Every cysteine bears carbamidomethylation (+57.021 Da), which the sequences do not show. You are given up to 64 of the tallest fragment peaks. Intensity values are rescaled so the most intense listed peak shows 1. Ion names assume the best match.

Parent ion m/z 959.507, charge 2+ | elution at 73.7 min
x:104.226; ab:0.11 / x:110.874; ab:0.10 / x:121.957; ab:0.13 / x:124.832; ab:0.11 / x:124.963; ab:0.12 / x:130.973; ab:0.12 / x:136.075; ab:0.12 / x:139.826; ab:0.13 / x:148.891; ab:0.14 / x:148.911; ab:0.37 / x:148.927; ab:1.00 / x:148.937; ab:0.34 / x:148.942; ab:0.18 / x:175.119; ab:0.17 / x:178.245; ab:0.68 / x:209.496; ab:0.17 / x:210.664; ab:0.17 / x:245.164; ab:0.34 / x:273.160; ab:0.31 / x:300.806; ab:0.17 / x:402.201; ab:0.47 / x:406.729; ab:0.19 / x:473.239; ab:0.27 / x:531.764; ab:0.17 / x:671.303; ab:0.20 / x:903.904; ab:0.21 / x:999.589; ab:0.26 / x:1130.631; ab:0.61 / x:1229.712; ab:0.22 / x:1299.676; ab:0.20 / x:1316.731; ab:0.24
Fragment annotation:
175.119	y1 +R
999.589	y9
1130.631	y10 +M
1229.712	y11 +V
1316.731	y12 +S
273.160	b2 +[Delta:H(2)C(2)]-VF
402.201	b3 +E
473.239	b4 +A
671.303	b6-H2O
245.164	a2
Sequence: [Delta:H(2)C(2)]-VFEAESVMNIIQSIGVR
Assignment confidence: strong, 85%
Mods: an acetaldehyde adduct on the N-terminus; Calculated monoisotopic mass: 1917.0030 Da; Backbone bonds with an ion: 8 of 16; Source protein: DNA gyrase subunit B (gyrB, A0A1P8JI35); Residues whose order the peaks leave open: V1-F2, N9-V16

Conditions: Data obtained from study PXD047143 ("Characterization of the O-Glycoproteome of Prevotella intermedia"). The sample under study is from Prevotella intermedia ATCC 25611 = DSM 20706. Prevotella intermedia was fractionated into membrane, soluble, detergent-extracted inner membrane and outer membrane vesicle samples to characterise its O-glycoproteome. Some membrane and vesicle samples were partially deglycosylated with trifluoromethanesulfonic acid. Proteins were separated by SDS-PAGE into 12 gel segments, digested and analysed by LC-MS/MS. Conditions of this sample: strain: ATCC 25611. Proteolytic enzyme: trypsin. MS instrument: Orbitrap Fusion Lumos.